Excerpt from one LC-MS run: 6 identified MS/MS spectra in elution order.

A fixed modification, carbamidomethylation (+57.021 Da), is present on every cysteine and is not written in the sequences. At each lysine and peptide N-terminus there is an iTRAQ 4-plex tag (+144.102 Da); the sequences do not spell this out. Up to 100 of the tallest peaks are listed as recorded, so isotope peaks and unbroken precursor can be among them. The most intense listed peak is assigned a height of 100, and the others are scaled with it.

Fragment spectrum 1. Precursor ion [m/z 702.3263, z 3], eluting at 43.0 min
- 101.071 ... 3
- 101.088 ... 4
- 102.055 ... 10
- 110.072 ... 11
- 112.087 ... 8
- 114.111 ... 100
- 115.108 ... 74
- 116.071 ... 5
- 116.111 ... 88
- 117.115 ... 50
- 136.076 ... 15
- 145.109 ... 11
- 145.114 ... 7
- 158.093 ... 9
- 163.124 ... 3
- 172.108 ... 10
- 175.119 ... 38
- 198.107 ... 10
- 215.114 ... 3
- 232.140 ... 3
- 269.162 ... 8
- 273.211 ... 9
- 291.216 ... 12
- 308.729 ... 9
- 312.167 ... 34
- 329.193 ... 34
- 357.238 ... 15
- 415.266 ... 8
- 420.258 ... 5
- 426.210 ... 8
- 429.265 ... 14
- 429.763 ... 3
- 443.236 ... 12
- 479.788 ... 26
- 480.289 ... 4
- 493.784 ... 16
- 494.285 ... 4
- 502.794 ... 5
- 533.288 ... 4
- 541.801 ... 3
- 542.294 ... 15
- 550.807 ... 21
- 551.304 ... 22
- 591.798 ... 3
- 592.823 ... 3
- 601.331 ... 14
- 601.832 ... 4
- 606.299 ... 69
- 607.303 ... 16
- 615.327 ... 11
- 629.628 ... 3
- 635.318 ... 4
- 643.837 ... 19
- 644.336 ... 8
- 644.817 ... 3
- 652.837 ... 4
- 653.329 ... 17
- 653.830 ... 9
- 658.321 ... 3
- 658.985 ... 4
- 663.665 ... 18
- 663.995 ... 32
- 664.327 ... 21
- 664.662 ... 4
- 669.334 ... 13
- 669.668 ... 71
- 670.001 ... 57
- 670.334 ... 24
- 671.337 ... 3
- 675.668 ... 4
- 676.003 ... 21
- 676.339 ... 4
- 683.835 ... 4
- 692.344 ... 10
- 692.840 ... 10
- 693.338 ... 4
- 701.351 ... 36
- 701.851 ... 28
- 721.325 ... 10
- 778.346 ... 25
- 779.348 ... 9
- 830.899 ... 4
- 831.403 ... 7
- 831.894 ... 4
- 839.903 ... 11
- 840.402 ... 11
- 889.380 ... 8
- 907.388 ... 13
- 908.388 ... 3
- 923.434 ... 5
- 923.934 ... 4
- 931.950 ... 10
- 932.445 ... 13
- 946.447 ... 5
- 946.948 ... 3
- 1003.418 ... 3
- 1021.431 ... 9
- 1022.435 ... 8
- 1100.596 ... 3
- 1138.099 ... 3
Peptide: RKAS[Phospho]GSENEGDYNPGR
How sure: very likely, 85%
Alternative assignments: RKASGS[Phospho]ENEGDYNPGR [long shot, 10%]
Positional isomers that this scan does not fully resolve.
Precursor error: -0.4 ppm | Explained intensity: 66% | Bonds covered: 9 of 15 | From protein: DNA topoisomerase 2-beta (Top2b, Q64511) | Order not fixed by the main ion series: R1-E7
Assignments (top candidate): immonium E (102.055), immonium R-NH3 (112.087), reporter ion (114.111), reporter ion (115.108), reporter ion (116.111), reporter ion (117.115), immonium Y (136.076), tag ion (145.109), y(1)-NH3 (158.093), y(1) (175.119), y(2)-NH3 (215.114), y(2) (232.140), y(3)-NH3 (312.167), y(3) (329.193), b(4)-H3PO4++ (357.238), y(4)-NH3 (426.210), b(6)-H3PO4++ (429.265), b(6)-H3PO4++ isotope (429.763), y(4) (443.236), b(7)-H3PO4++ (493.784), b(7)-H3PO4++ isotope (494.285), b(8)-H3PO4++ (550.807), b(8)-H3PO4++ isotope (551.304), y(5) (606.299), y(5) isotope (607.303), b(9)-H3PO4++ (615.327), b(10)-H3PO4++ (643.837), b(10)-H3PO4++ isotope (644.336), parent-H3PO4+++ (669.668), parent-H3PO4+++ isotope (670.001), parent-H3PO4+++ 2nd isotope (670.334), y(6) (721.325), y(7) (778.346), y(7) isotope (779.348), b(13)-H3PO4++ (839.903), b(13)-H3PO4++ isotope (840.402), y(8)-H2O (889.380), y(8) (907.388), y(8) isotope (908.388), y(9)-H2O (1003.418), y(9) (1021.431), y(9) isotope (1022.435), b(8)-H3PO4 (1100.596)

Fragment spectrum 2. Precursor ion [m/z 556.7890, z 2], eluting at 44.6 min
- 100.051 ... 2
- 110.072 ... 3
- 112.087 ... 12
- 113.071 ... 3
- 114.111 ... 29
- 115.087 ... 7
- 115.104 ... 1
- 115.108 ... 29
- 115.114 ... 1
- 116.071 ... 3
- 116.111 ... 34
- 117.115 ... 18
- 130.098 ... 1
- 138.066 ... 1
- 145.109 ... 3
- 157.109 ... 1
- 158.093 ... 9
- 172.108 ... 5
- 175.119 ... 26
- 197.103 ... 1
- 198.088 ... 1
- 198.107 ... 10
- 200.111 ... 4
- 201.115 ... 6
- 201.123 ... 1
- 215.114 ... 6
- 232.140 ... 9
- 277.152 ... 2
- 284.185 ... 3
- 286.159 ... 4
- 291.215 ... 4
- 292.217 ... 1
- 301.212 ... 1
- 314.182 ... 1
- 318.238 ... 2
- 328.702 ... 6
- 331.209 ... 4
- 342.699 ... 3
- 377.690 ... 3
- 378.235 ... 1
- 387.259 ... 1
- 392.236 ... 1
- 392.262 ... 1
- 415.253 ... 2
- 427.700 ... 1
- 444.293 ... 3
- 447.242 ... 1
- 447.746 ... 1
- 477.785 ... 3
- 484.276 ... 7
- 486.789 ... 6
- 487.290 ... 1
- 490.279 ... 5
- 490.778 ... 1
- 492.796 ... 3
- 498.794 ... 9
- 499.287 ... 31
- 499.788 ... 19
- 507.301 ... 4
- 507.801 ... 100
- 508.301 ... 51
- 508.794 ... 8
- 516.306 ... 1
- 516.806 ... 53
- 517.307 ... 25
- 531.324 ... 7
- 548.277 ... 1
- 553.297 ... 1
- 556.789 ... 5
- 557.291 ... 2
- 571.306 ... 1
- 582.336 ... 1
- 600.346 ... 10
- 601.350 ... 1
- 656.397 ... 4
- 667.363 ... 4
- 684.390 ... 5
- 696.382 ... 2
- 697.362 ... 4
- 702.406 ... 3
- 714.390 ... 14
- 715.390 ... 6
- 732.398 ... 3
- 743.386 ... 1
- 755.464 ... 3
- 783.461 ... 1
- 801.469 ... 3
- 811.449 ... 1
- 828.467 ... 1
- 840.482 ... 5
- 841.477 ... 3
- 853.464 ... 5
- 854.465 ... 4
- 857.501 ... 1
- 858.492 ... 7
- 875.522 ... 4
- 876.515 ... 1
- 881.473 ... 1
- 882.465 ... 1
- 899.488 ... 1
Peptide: RNS[Phospho]SLVGR
How sure: near certain, 98%
Precursor error: +1.2 ppm | Explained intensity: 58% | Bonds covered: 7 of 7 | From protein: Dedicator of cytokinesis protein 7 (Dock7, Q8R1A4) | Order not fixed by the main ion series: none
Assignments: immonium R-NH3 (112.087), reporter ion (114.111), reporter ion (115.104), reporter ion (115.108), reporter ion (115.114), reporter ion (116.111), reporter ion (117.115), tag ion (145.109), y(1)-H2O (157.109), y(1)-NH3 (158.093), y(1) (175.119), internal-SL (201.123), y(2)-NH3 (215.114), y(2) (232.140), b(4)-H3PO4++ (286.159), b(1) (301.212), y(3)-NH3 (314.182), y(3) (331.209), b(5)-H3PO4++ (342.699), a(2) (387.259), b(6)-H3PO4++ (392.236), b(2) (415.253), y(4) (444.293), b(3)-H3PO4 (484.276), parent-H3PO4++ (507.801), parent-H3PO4++ isotope (508.301), y(5) (531.324), parent-NH3++ (548.277), parent++ (556.789), parent++ isotope (557.291), b(4)-H3PO4 (571.306), y(6)-H3PO4 (600.346), y(6)-H3PO4 isotope (601.350), b(5)-H3PO4 (684.390), y(7)-H3PO4 (714.390), y(7)-H3PO4 isotope (715.390), b(6)-H3PO4 (783.461), b(7)-H3PO4 (840.482)

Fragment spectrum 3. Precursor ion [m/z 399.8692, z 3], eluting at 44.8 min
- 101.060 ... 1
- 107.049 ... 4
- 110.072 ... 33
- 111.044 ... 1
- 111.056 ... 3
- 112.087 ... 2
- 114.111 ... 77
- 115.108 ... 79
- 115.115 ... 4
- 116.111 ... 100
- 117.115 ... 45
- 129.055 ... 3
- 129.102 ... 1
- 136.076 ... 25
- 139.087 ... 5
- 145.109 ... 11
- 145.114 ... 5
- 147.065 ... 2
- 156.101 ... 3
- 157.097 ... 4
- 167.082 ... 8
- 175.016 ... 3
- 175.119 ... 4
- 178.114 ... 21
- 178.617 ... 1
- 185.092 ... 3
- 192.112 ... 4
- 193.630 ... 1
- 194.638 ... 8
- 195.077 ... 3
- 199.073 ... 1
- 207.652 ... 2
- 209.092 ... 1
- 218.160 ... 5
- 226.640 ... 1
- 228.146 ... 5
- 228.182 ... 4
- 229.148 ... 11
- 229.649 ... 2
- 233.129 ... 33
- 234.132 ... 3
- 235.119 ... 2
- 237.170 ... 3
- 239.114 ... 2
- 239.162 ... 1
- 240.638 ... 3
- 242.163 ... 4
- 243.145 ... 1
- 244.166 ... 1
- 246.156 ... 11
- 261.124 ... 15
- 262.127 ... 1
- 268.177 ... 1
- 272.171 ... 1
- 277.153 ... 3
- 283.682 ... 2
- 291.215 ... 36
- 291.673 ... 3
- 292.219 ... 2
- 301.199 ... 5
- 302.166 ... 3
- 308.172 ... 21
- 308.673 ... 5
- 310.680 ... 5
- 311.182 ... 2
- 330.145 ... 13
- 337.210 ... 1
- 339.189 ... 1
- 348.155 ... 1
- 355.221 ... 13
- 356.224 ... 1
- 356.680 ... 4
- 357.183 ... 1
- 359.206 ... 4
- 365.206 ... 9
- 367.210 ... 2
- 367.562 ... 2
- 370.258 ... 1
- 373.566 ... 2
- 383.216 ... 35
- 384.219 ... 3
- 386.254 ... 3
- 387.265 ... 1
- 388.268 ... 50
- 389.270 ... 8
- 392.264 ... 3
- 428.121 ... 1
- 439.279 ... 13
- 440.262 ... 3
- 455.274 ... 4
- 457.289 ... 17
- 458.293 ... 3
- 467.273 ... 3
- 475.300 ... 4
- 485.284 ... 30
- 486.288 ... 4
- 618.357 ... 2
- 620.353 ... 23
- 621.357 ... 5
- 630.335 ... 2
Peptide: THPYS[Phospho]PK
How sure: near certain, 99%
Precursor error: +1.9 ppm | Explained intensity: 74% | Bonds covered: 5 of 6 | Order not fixed by the main ion series: Y4-S5
Assignments: immonium H (110.072), reporter ion (114.111), reporter ion (115.108), reporter ion (115.115), reporter ion (116.111), reporter ion (117.115), immonium Y (136.076), tag ion (145.109), b(2)++ (192.112), y(2)++ (194.638), a(1) (218.160), y(3)-H3PO4++ (229.148), y(3)-H3PO4++ isotope (229.649), internal-PY-CO (233.129), internal-PY-CO isotope (234.132), internal-HP (235.119), b(3)++ (240.638), b(1) (246.156), internal-PY (261.124), internal-PY isotope (262.127), y(1) (291.215), y(1) isotope (292.219), y(4)-H3PO4++ (310.680), y(4)-H3PO4++ isotope (311.182), a(2) (355.221), a(2) isotope (356.224), b(5)-H3PO4++ (356.680), b(5)-H3PO4++ isotope (357.183), y(5)-H3PO4++ (359.206), b(2)-H2O (365.206), parent-H3PO4+++ (367.210), y(2)-H2O (370.258), b(2) (383.216), b(2) isotope (384.219), y(2) (388.268), y(2) isotope (389.270), internal-PYS[Phospho] (428.121), y(3)-H3PO4 (457.289), y(3)-H3PO4 isotope (458.293), y(4)-H3PO4 (620.353), y(4)-H3PO4 isotope (621.357)

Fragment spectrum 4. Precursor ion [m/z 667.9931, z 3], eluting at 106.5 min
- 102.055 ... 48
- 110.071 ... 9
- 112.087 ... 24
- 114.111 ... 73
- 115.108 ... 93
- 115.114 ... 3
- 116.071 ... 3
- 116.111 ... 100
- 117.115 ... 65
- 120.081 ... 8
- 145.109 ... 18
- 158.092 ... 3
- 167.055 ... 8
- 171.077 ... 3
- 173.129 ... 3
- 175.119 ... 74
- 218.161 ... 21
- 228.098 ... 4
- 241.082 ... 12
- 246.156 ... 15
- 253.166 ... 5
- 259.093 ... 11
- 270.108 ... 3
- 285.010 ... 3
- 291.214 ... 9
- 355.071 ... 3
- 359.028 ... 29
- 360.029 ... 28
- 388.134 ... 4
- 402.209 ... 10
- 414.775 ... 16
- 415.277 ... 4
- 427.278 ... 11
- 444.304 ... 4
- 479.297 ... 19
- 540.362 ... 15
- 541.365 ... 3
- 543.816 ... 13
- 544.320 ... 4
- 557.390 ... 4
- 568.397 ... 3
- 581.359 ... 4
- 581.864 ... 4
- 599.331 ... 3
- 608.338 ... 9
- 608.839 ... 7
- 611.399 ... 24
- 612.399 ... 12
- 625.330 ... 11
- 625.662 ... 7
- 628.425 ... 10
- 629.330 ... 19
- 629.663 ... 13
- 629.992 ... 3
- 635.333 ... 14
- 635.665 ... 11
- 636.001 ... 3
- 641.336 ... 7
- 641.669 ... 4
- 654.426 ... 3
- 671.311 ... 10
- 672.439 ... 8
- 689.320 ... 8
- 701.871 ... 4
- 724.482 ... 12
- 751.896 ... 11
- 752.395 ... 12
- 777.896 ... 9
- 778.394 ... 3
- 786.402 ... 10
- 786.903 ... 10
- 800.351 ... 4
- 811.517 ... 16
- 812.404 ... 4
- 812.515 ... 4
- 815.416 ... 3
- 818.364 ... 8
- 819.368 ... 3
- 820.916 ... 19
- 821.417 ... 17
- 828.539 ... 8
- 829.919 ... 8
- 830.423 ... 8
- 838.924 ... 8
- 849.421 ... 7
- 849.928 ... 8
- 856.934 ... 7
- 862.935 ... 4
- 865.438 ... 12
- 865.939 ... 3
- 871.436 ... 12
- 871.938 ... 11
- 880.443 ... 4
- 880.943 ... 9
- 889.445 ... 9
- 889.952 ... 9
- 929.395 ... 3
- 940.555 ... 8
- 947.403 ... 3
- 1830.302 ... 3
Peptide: TSS[Phospho]TGEEEESLAILRR
How sure: very likely, 95%
Precursor error: +1.8 ppm | Explained intensity: 71% | Bonds covered: 10 of 15 | From protein: Guanine nucleotide exchange factor DBS (Mcf2l, Q64096) | Order not fixed by the main ion series: S2-S3, T4-E6, S10-L11, L14-R15
Assignments: immonium E (102.055), immonium R-NH3 (112.087), reporter ion (114.111), reporter ion (115.108), reporter ion (115.114), reporter ion (116.111), reporter ion (117.115), tag ion (145.109), y(1)-NH3 (158.092), y(1) (175.119), a(1) (218.161), internal-EE-H2O (241.082), b(1) (246.156), internal-EE (259.093), internal-EEE (388.134), b(3)-H3PO4 (402.209), y(7)++ (414.775), y(7)++ isotope (415.277), y(3)-NH3 (427.278), y(3) (444.304), y(8)++ (479.297), y(4)-NH3 (540.362), y(4)-NH3 isotope (541.365), y(9)++ (543.816), y(9)++ isotope (544.320), y(4) (557.390), y(10)-H2O++ (599.331), y(10)++ (608.338), y(10)++ isotope (608.839), y(5)-NH3 (611.399), y(5)-NH3 isotope (612.399), y(5) (628.425), parent-H3PO4+++ (635.333), parent-H3PO4+++ isotope (635.665), parent-H3PO4+++ 2nd isotope (636.001), b(6)-H3PO4 (689.320), y(6)-NH3 (724.482), y(13)++ (751.896), y(13)++ isotope (752.395), y(14)-H3PO4++ (786.402), y(14)-H3PO4++ isotope (786.903), y(7)-NH3 (811.517), y(7)-NH3 isotope (812.515), b(7)-H3PO4 (818.364), b(7)-H3PO4 isotope (819.368), y(7) (828.539), y(15)-H3PO4++ (829.919), y(15)-H3PO4++ isotope (830.423), b(15)-H3PO4++ (865.438), b(15)-H3PO4++ isotope (865.939), y(8)-NH3 (940.555), b(8)-H3PO4 (947.403)

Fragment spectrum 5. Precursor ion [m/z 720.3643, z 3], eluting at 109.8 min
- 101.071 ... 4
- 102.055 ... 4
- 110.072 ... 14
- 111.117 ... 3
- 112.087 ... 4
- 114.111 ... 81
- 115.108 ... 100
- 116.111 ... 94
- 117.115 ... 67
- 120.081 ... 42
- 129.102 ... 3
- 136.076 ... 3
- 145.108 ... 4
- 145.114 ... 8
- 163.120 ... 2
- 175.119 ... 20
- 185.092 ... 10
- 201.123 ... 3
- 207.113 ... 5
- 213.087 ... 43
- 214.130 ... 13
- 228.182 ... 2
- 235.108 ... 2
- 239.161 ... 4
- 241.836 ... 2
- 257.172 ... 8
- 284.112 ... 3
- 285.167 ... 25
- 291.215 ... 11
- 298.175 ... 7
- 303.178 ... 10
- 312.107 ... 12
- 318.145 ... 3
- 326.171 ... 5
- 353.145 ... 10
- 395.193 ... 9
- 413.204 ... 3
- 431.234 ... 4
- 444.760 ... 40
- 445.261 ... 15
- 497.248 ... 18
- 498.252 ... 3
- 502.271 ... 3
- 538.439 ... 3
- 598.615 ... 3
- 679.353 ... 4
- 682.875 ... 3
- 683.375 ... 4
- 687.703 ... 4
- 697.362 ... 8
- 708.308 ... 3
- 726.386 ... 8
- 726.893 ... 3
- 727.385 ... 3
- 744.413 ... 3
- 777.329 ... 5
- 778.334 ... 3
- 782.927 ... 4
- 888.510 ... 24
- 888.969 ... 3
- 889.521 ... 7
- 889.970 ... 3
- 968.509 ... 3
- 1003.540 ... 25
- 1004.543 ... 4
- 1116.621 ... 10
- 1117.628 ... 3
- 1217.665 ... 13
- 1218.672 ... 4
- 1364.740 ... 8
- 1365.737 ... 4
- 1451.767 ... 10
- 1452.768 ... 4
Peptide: S[Phospho]APDISFTIDANKQQR
How sure: near certain, 99%
Precursor error: +2.2 ppm | Explained intensity: 86% | Bonds covered: 12 of 15 | From protein: Dystrobrevin alpha (Dtna, Q9D2N4) | Order not fixed by the main ion series: P3-D4, A11-K13
Assignments: immonium Q (101.071), immonium R-NH3 (112.087), reporter ion (114.111), reporter ion (115.108), reporter ion (116.111), reporter ion (117.115), immonium F (120.081), tag ion (145.108), y(1) (175.119), internal-PD-CO (185.092), internal-IS (201.123), internal-SF-CO (207.113), internal-PD (213.087), internal-SF (235.108), a(1) (284.112), b(2)-H3PO4 (285.167), y(2) (303.178), b(1) (312.107), internal-PDI (326.171), internal-PDIS (413.204), y(3) (431.234), y(6)++ (444.760), y(6)++ isotope (445.261), b(4)-H3PO4 (497.248), b(4)-H3PO4 isotope (498.252), y(7)++ (502.271), y(10)++ (682.875), y(10)++ isotope (683.375), parent-H3PO4+++ (687.703), b(6)-H3PO4 (697.362), b(5) (708.308), y(11)++ (726.386), y(11)++ isotope (726.893), b(6)-H2O (777.329), b(6)-H2O isotope (778.334), y(12)++ (782.927), y(6) (888.510), y(14)++ (888.969), y(6) isotope (889.521), y(7) (1003.540), y(7) isotope (1004.543), y(8) (1116.621), y(8) isotope (1117.628), y(9) (1217.665), y(9) isotope (1218.672), y(10) (1364.740), y(10) isotope (1365.737), y(11) (1451.767), y(11) isotope (1452.768)

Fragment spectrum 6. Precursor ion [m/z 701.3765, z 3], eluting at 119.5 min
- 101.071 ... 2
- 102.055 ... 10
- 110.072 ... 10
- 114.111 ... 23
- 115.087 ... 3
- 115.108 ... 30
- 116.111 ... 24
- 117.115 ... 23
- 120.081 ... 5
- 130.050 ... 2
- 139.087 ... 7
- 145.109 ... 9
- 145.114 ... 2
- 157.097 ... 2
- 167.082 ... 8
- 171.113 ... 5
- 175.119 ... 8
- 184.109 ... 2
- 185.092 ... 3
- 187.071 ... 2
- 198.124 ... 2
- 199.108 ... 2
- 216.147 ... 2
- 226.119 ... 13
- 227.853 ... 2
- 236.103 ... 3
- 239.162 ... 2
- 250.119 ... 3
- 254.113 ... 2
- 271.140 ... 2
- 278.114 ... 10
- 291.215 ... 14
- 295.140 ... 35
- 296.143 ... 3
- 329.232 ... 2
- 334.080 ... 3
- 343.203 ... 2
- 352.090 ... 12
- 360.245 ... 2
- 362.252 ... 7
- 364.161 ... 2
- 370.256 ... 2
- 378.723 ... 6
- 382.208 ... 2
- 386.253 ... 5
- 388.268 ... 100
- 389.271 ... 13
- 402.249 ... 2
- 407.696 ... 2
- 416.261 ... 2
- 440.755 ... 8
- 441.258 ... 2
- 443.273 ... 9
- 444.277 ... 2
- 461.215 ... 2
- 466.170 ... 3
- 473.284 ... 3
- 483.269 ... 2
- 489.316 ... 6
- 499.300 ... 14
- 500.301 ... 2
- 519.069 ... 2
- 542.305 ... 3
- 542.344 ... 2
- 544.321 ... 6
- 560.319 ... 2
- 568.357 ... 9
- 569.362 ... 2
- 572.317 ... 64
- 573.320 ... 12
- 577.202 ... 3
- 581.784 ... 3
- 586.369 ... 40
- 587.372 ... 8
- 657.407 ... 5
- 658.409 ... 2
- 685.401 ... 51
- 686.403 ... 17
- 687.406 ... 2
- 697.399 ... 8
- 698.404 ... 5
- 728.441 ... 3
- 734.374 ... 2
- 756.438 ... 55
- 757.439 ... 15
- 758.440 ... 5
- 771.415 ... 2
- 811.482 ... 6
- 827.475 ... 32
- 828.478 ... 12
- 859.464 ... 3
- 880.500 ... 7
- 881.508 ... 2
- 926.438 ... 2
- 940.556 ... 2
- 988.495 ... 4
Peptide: ALGGELAAIPSS[Phospho]PQPTPK
How sure: very likely, 95%
Precursor error: +0.6 ppm | Explained intensity: 80% | Bonds covered: 14 of 17 | From protein: Protein piccolo (Pclo, Q9QYX7) | Order not fixed by the main ion series: P10-S12, P13-Q14
Assignments: immonium Q (101.071), immonium E (102.055), reporter ion (114.111), reporter ion (115.108), reporter ion (116.111), reporter ion (117.115), tag ion (145.109), internal-PS-CO (157.097), internal-PS-H2O (167.082), internal-LG (171.113), internal-PS (185.092), internal-GE (187.071), internal-PQ-CO (198.124), internal-PT (199.108), b(1) (216.147), internal-PQ (226.119), y(1) (291.215), b(2) (329.232), internal-PSS[Phospho]-H2O (334.080), internal-PSS[Phospho] (352.090), y(2)-H2O (370.256), b(3) (386.253), y(2) (388.268), y(2) isotope (389.271), y(7)-H3PO4++ (440.755), y(7)-H3PO4++ isotope (441.258), b(4) (443.273), b(4) isotope (444.277), y(3) (489.316), a(5) (544.321), y(4)-H2O (568.357), y(4)-H2O isotope (569.362), b(5) (572.317), b(5) isotope (573.320), internal-PSS[Phospho]PQ (577.202), y(9)++ (581.784), y(4) (586.369), y(4) isotope (587.372), a(6) (657.407), a(6) isotope (658.409), b(6) (685.401), b(6) isotope (686.403), b(6) 2nd isotope (687.406), y(5)-NH3 (697.399), y(5)-NH3 isotope (698.404), a(7) (728.441), b(7) (756.438), b(7) isotope (757.439), b(7) 2nd isotope (758.440), y(6) (811.482), b(8) (827.475), b(8) isotope (828.478), y(7)-H3PO4 (880.500), y(7)-H3PO4 isotope (881.508), b(9) (940.556)

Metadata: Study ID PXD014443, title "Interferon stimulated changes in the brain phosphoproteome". Material from Mus musculus was analysed. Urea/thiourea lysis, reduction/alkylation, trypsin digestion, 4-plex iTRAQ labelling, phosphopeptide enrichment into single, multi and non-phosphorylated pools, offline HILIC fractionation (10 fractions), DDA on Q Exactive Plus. Conditions of this sample: material: primary astrocytes; extract: singly phosphorylated peptides; fraction: 2. Proteins were digested with trypsin.